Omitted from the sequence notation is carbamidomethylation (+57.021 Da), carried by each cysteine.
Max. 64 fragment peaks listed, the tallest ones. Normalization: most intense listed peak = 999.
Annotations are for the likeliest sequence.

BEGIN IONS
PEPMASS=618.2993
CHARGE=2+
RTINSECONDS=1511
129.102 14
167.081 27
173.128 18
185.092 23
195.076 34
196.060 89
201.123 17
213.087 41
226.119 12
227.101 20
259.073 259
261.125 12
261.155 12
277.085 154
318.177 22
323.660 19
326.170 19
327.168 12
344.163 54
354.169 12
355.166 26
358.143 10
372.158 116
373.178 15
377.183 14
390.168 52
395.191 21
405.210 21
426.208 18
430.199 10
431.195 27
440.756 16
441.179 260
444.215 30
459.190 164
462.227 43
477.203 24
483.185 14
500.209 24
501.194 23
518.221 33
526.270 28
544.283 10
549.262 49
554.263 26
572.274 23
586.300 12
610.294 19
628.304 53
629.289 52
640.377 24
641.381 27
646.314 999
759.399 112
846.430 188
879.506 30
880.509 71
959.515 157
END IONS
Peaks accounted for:
261.155	y2 +NK
318.177	y3 +G
405.210	y4 +S
462.227	y5 +G
549.262	y6 +S
646.314	y7 +P
323.660	y7²⁺
759.399	y8 +I
846.430	y9 +S
959.515	y10 +L
277.085	b2 +EM(+15.99)
390.168	b3 +L
477.203	b4 +S
129.102	y1-H2O
444.215	y5-H2O
628.304	y7-H2O
629.289	y7-NH3
213.087	b2-CH4SO
259.073	b2-H2O
326.170	b3-CH4SO
372.158	b3-H2O
459.190	b4-H2O
572.274	b5-H2O
586.300	p-CH4SO²⁺
167.081	PS-H2O internal
173.128	LS-CO internal
185.092	PS internal
201.123	LS internal
261.125	M(+15.99)L internal
500.209	PSGSGN internal
Proposed sequence: EM(+15.99)LSIPSGSGNK
Assignment confidence: near certain, 99%
Molecular formula: C50H86N14O20S
Explained intensity: 74%
Precursor neutral mass: 1234.584 Da

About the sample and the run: Fragment spectra were generated by HCD and measured on Orbitrap Fusion ETD. Material: synthetic peptides.